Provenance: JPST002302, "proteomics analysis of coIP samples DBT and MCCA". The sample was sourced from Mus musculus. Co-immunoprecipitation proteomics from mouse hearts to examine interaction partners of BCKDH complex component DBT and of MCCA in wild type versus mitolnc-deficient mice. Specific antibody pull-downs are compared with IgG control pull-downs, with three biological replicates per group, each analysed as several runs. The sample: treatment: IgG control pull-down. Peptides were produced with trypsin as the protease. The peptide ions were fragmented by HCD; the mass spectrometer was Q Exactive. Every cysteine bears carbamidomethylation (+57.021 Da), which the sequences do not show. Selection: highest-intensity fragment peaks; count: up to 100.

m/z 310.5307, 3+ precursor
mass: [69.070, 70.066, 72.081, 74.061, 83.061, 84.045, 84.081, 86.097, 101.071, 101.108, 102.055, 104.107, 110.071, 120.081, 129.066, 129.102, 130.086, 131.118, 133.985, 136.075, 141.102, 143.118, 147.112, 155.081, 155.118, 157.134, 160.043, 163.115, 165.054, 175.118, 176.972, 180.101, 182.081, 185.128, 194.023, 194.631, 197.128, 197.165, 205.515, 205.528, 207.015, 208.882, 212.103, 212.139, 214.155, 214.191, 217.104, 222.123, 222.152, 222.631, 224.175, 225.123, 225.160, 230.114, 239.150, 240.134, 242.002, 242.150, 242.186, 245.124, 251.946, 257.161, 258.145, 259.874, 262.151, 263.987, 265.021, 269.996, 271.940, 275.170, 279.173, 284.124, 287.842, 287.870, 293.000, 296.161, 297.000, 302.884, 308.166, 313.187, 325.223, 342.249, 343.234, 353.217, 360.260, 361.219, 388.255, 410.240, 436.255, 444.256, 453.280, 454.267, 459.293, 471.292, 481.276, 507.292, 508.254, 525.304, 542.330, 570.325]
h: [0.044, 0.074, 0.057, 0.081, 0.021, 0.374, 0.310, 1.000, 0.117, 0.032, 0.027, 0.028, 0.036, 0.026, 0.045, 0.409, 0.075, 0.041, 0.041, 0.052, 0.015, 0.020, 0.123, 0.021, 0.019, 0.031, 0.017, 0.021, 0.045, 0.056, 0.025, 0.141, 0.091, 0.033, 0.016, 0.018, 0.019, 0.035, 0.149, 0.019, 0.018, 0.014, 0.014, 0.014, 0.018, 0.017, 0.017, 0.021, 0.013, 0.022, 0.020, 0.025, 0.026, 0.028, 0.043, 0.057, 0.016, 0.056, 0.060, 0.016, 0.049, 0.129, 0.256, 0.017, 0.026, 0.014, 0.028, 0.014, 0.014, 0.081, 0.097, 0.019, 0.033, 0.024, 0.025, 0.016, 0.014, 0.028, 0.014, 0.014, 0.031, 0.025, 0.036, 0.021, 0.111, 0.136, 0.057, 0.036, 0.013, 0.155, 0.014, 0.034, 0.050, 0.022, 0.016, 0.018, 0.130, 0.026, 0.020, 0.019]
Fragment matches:
147.112 y_1 +K
74.061 y_1++
275.170 y_2 +Q
388.255 y_3 +I
194.631 y_3++
459.293 y_4 +A
242.186 b_2 +KL
343.234 b_3 +T
471.292 b_4 +Q
542.330 b_5 +A
129.102 y_1-H2O
130.086 y_1-NH3
257.161 y_2-H2O
258.145 y_2-NH3
570.325 y_5-NH3
224.175 b_2-H2O
225.160 b_2-NH3
325.223 b_3-H2O
163.115 b_3-H2O++
453.280 b_4-H2O
454.267 b_4-NH3
525.304 b_5-NH3
101.108 a_1
214.191 a_2
313.187 int. QAI
84.045 imm Q-NH3
84.081 imm K-NH3
86.097 imm L/I
101.071 imm Q
Rank 1: KLTQAIQK
Estimated probability: 99%
Theoretical neutral mass: 928.5706 Da
Precursor mass error: -0.3 ppm
Bonds covered: 6 of 7
Source protein: Small ribosomal subunit protein mS40 (Mrps18b, Q99N84)
Residues: 147-154
Stretches of unproven order: K1-L2